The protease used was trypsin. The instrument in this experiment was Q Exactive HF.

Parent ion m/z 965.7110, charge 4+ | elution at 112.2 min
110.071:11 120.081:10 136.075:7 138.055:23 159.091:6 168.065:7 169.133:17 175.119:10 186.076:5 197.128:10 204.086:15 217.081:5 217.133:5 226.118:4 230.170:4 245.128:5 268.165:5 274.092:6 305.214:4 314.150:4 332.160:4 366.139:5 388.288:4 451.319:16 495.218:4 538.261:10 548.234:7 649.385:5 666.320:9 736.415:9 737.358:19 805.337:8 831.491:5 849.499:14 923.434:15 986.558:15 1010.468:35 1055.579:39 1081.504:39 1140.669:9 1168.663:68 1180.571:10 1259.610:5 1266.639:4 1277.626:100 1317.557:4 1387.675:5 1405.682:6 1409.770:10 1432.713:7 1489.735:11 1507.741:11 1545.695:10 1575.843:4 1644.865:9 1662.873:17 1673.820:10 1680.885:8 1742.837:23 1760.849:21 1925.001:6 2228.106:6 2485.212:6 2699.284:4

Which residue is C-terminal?
R = arginine.

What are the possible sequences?
(tmtpro)-GSSLSIHS(ph)LPSGPSSPFSTDEQPVASWAQSFER
Conf.: firm, 98%
Alternatives: nothing close

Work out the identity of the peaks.
175.119 = y1; 226.118 = y3^2; 538.261 = y4; 666.320 = y5; 737.358 = y6; 923.434 = y7; 1010.468 = y8; 1081.504 = y9; 1180.571 = y10; 1277.626 = y11; 1405.682 = y12; 649.385 = b4; 736.415 = b5; 849.499 = b6; 986.558 = b7; 1266.639 = b9; 1507.741 = b12; 1259.610 = y11-18; 1387.675 = y12-18; 831.491 = b6-18; 1055.579 = b8-98; 1168.663 = b9-98; 1432.713 = b11-18; 1409.770 = b12-98; 1489.735 = b12-18; 1673.820 = b14-18; 1680.885 = b15-98; 1760.849 = b15-18; 1925.001 = b17-98; 2228.106 = b20-98; 2485.212 = b22-98; 169.133 = internal PV-28; 197.128 = internal PV; 217.081 = internal TD; 217.133 = internal PF-28; 245.128 = internal PF; 268.165 = internal PVA; 314.150 = internal SPF-18; 332.160 = internal SPF; 548.234 = internal PFSTD; 110.071 = H immonium; 120.081 = F immonium; 159.091 = W immonium; 305.214 = intact tag